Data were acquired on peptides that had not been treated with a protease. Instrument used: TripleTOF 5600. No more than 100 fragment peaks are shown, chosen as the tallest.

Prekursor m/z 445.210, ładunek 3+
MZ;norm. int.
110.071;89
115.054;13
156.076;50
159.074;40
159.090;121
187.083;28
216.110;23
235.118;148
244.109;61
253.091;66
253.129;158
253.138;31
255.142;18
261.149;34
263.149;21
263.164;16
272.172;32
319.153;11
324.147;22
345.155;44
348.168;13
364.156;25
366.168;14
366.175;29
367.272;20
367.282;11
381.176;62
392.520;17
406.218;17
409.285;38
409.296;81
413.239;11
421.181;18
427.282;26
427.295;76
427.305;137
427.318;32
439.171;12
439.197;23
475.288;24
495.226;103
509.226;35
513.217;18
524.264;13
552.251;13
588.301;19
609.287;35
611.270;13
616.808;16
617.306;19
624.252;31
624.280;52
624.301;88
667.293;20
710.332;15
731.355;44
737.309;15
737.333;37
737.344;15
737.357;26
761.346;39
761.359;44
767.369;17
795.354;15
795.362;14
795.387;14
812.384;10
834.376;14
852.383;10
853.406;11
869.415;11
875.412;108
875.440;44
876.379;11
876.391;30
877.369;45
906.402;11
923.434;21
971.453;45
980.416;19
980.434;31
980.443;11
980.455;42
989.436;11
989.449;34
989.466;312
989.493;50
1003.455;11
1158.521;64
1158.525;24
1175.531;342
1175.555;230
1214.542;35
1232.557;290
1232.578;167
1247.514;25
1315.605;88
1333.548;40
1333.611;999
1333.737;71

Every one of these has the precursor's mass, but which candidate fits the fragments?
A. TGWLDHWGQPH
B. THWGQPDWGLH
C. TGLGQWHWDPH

Option A.

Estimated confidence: almost certain, 99%
Identified fragments: 156.076: y1, 253.129: y2, 381.176: y3, 624.280: y5, 761.346: y6, 876.379: y7, 989.466: y8, 495.226: y8²⁺, 1175.531: y9, 392.520: y9³⁺, 1232.557: y10, 616.808: y10²⁺, 159.074: b2, 345.155: b3, 710.332: b6, 235.118: y2-H2O, 364.156: y3-NH3, 421.181: y4-NH3, 971.453: y8-H2O, 1158.521: y9-NH3, 1214.542: y10-H2O, 439.197: precursor-H2O³⁺, 1333.611: precursor, 366.175: internal LDH, 439.171: internal DHW, 509.226: internal HWGQ, 552.251: internal WLDH, 110.071: immonium H, 159.090: immonium W, 617.306: y10²⁺+i